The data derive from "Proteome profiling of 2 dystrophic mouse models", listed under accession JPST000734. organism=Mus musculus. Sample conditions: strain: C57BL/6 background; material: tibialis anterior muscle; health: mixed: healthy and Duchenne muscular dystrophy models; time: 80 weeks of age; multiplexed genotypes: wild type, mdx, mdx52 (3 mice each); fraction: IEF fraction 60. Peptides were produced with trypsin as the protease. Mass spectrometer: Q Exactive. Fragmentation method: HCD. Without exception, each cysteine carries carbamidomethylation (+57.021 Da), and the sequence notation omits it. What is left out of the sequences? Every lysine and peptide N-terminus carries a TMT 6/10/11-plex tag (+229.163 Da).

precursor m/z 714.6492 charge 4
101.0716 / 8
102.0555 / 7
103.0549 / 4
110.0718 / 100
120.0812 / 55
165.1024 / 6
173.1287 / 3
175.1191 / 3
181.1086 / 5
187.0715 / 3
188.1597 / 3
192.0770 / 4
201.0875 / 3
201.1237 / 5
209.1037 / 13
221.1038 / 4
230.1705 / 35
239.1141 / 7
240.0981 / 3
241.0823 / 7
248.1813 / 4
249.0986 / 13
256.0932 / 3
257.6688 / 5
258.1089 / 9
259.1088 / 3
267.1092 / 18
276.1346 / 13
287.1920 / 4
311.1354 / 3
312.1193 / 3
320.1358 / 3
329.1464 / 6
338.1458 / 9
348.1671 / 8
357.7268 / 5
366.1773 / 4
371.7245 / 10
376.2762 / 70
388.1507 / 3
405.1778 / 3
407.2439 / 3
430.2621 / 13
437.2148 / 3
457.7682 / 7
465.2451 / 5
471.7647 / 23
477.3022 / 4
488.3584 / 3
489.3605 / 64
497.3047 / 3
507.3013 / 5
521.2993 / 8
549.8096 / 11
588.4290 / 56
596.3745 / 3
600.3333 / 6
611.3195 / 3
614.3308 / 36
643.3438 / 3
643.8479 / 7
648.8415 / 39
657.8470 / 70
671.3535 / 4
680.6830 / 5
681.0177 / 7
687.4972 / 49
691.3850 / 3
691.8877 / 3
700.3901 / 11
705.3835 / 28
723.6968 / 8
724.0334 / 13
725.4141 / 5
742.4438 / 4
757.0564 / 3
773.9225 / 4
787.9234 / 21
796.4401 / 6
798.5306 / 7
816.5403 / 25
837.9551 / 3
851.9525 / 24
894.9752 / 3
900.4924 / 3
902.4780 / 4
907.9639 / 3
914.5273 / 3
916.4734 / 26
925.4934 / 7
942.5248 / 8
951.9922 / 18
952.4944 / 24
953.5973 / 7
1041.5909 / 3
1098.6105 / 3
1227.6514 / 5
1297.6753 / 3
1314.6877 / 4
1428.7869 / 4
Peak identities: y1 +K 376.2762 | y2 +L 489.3605 | y3 +V 588.4290 | y4 +V 687.4972 | y5 +E 816.5403 | y6 +H 953.5973 | y6++ 477.3022 | y17+++ 705.3835 | b2++ +QR 257.6688 | b4 +VE 742.4438 | b4++ 371.7245 | b5++ +A 407.2439 | b6 +E 942.5248 | b6++ 471.7647 | b7 +V 1041.5909 | b7++ 521.2993 | b8 +G 1098.6105 | b8++ 549.8096 | b9 +E 1227.6514 | b9++ 614.3308 | b10 +S 1314.6877 | b10++ 657.8470 | b12++ +LF 787.9234 | b13++ +Q 851.9525 | b14++ +E 916.4734 | b15++ +A 951.9922 | b16+++ +H 680.6830 | b17+++ +E 723.6968 | y5-H2O 798.5306 | b2-NH3 497.3047 | b3-NH3 596.3745 | b4-NH3 725.4141 | b6-NH3 925.4934 | b10-H2O++ 648.8415 | b14-NH3++ 907.9639 | a6 914.5273 | int SL-CO 173.1287 | int AH-CO 181.1086 | int GE 187.0715 | int EA 201.0875 | int SL 201.1237 | int AH 209.1037 | int HE-CO 239.1141 | int QE-H2O 240.0981 | int HE-H2O 249.0986 | int QE 258.1089 | int HE 267.1092 | int FQ 276.1346 | int QEA-H2O 311.1354 | int EAH-H2O 320.1358 | int QEA 329.1464 | int EAH 338.1458 | int HEV-H2O 348.1671 | int HEV 366.1773 | int FQE 405.1778 | int AHEV 437.2148 | int HEVV 465.2451 | immonium Q 101.0716 | immonium E 102.0555 | immonium H 110.0718 | immonium F 120.0812 | intact tag 230.1705 | b16+++ isotope 681.0177 | b17+++ isotope 724.0334 | b15++ isotope 952.4944
Sequence: QRVEAEVGESLFQEAHEVVLK (99%)
Formula: C121[13C]8H209N31[15N]2O39 | Monoisotopic mass: 2854.5595 Da | Precursor mass error: +2.9 ppm | Intensity explained: 87% | Backbone bonds with an ion: 17 of 20 | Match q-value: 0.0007 | Organism: Mus musculus | Residues the ladder does not order: Q1-R2, V3-E4, L11-F12